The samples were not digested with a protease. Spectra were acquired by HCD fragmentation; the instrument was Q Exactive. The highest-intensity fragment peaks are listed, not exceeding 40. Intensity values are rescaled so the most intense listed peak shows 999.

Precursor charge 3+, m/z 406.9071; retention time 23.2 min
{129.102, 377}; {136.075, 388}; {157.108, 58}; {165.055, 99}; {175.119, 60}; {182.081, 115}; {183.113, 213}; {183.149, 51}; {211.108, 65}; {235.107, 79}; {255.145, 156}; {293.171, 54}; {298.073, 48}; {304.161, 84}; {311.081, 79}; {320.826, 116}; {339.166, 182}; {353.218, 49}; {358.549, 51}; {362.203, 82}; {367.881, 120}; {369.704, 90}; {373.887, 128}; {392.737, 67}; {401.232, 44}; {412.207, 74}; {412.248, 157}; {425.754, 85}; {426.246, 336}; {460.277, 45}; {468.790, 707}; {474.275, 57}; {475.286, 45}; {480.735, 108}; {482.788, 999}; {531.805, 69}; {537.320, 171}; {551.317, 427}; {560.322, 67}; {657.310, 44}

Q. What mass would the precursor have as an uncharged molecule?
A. Using (m/z − 1.00728) × 3, the mass is 1217.699 Da.

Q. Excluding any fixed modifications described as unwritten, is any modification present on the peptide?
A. No modifications to list.

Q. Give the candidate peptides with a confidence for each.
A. RPGAERAIIHV
Match probability: 99%

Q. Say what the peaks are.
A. y2 at 255.145, y10(2+) at 531.805, b7(2+) at 369.704, b8(2+) at 426.246, b9(2+) at 482.788, b10(2+) at 551.317, b3-18 at 293.171, b9-17(2+) at 474.275, precursor-17(3+) at 401.232

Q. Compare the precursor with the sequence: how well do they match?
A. The deviation from the calculated m/z of 406.9070 is +0.1 ppm.

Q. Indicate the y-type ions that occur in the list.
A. y2 and y10.

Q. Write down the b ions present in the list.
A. b7, b8, b9 and b10.